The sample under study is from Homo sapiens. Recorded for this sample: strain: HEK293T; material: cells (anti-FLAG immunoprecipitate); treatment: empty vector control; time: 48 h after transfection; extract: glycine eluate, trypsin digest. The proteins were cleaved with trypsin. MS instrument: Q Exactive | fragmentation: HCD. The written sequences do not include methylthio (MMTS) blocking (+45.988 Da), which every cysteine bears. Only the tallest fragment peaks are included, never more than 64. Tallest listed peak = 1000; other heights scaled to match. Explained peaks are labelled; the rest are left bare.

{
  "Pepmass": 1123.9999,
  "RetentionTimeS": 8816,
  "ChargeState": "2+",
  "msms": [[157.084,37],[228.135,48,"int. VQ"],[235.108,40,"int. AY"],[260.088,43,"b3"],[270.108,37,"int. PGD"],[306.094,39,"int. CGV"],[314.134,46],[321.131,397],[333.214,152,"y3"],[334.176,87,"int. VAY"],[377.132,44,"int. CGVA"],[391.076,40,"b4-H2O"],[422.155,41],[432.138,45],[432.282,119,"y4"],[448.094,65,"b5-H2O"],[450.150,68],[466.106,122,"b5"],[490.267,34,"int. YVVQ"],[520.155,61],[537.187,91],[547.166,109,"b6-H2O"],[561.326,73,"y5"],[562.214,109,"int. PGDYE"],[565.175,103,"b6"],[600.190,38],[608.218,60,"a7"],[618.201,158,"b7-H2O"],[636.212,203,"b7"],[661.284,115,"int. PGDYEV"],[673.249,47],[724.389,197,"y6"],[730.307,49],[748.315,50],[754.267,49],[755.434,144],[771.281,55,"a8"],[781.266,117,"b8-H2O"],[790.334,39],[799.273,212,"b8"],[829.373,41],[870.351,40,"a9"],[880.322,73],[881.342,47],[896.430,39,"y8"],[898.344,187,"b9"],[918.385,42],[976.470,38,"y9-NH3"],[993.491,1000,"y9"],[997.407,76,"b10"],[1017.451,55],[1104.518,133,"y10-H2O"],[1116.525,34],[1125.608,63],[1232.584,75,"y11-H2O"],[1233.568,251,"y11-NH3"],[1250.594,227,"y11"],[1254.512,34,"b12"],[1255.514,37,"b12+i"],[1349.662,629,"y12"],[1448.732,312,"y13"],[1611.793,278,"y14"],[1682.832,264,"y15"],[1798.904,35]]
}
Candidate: DGSCGVAYVVQEPGDYEVSVK
Certainty: secure
Alternatives: none
Formula: C96H147N23O35S2
Calculated monoisotopic mass: 2245.9871 Da
Precursor error: -0.8 ppm
Matched intensity: 79%
Bonds covered: 13 of 20
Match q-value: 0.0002
Protein: Filamin-A (FLNA, P21333)
Location: 2290-2310
Stretches of unproven order: D1-S3, C4-G5, Q11-E12, G14-D15, S19-K21